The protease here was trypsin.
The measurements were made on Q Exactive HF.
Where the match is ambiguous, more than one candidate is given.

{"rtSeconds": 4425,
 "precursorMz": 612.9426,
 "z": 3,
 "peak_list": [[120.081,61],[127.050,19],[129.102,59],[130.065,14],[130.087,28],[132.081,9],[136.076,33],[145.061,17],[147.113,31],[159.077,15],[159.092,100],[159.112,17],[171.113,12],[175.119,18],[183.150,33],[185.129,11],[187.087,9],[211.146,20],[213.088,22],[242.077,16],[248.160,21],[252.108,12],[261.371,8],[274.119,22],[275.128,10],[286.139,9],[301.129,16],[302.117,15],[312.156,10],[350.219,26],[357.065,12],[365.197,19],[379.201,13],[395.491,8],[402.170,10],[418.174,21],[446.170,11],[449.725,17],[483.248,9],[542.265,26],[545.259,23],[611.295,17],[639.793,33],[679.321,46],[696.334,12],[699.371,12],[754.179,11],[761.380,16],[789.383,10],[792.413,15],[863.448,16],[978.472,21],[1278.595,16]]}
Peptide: GSDWLGDQDAIHYMTK (0.99)
Formula: C80H117N21O27S | Monoisotopic mass: 1835.8148 Da | Precursor mass error: -4.8 ppm | Matched intensity: 62% | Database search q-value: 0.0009
Assigned peaks: Imm-W (159.09) | y(1)-18 (129.10) | y(5) (679.32) | y(11)(2+) (639.79) | Imm-Y (136.08) | y(1) (147.11) | y(1)-17 (130.09) | y(4) (542.27) | y(9)-17(2+) (545.26) | int DW-28 (274.12) | a(4) (418.17) | y(2) (248.16) | y(8) (978.47) | b(2)-18 (127.05) | b(2) (145.06) | b(3)-18 (242.08) | int HY (301.13) | y(11) (1278.60) | y(7) (863.45) | int DW (302.12) | y(6) (792.41) | y(3) (379.20) | int LG (171.11) | y(12)(2+) (696.33) | int AI (185.13) | b(4) (446.17) | y(13)(2+) (789.38) | int LGD (286.14)